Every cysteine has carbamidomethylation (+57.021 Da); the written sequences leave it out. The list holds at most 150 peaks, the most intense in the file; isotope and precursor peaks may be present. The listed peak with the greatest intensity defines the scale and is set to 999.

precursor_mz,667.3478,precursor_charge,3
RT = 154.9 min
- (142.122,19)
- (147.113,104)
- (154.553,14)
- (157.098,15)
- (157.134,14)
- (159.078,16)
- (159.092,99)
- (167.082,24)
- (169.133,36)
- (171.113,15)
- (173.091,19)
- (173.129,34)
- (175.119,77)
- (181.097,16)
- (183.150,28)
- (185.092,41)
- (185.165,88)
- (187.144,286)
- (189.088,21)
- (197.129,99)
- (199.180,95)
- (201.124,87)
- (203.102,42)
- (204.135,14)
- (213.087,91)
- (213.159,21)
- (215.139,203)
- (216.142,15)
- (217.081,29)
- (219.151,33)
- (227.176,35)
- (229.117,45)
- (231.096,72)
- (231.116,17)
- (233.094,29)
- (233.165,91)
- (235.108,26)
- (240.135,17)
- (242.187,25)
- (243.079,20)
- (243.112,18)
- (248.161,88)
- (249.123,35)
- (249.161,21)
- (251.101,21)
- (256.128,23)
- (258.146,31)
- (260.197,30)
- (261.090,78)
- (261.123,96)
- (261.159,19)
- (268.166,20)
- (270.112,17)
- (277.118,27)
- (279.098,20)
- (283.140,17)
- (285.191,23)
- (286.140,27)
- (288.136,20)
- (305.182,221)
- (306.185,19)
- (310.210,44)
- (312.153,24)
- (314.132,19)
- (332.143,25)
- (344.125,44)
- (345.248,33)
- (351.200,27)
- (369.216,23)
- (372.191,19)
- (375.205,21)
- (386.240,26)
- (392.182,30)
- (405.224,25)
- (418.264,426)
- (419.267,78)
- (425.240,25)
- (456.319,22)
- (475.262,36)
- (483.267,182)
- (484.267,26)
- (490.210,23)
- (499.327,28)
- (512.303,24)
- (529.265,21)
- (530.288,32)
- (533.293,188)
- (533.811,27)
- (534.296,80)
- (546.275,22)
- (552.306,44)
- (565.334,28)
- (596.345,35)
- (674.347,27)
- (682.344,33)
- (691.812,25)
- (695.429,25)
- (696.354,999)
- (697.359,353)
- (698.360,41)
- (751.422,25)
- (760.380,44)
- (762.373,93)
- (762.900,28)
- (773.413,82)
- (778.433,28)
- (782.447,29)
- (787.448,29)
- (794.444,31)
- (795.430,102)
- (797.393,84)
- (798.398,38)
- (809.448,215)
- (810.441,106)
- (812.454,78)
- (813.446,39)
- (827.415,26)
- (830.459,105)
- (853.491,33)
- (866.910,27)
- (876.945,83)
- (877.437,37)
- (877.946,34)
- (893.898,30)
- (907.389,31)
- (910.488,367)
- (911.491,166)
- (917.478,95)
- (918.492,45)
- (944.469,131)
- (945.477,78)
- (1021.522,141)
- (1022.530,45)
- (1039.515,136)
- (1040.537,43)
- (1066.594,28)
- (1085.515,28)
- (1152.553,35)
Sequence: [Carbamyl]-LTLKTTEMETIYDLGTK (prob. 0.75); alternatively LTLK[Carbamyl]TTEMETIYDLGTK (prob. 0.25)
Too few site-determining ions to place the modification firmly.
Observed mass: 1999.022 Da
Explained peaks under the best match: 147.113 (y1); 157.098 (b1); 159.078 (internal GT); 171.113 (internal LG); 185.092 (internal TT-H2O); 187.144 (internal TL-CO); 197.129 (internal TL-H2O); 201.124 (y4-NH3 2+); 203.102 (internal TT); 213.087 (internal TE-H2O); 215.139 (internal TL); 216.142 (internal TL isotope); 229.117 (internal DL); 231.096 (internal TE); 233.094 (internal EM-CO); 240.135 (b2-H2O); 242.187 (internal LK); 243.079 (internal EM-H2O); 248.161 (y2); 249.161 (y2 isotope); 251.101 (internal YD-CO); 258.146 (b2); 261.090 (internal EM); 279.098 (internal YD); 286.140 (internal DLG); 305.182 (y3); 306.185 (y3 isotope); 314.132 (internal TTE-H2O); 332.143 (internal TTE); 392.182 (internal IYD); 405.224 (y7 2+); 418.264 (y4); 419.267 (y4 isotope); 499.327 (b4); 533.293 (y5); 534.296 (y5 isotope); 696.354 (y6); 697.359 (y6 isotope); 698.360 (y6 2nd isotope); 809.448 (y7); 812.454 (b7-H2O); 813.446 (b7-NH3); 830.459 (b7); 876.945 (b15 2+); 910.488 (y8); 911.491 (y8 isotope); 944.469 (b8-NH3); 945.477 (b8-NH3 isotope); 1021.522 (y9-H2O); 1022.530 (y9-H2O isotope); 1039.515 (y9); 1152.553 (y10-H2O)

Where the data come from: Origin (species): Homo sapiens. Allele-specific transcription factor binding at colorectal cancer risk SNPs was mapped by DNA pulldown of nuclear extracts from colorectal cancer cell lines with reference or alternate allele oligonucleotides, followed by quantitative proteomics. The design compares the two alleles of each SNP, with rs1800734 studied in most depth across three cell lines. Experimental condition: strain: LoVo. Enzyme: trypsin. The data were collected using HCD fragmentation.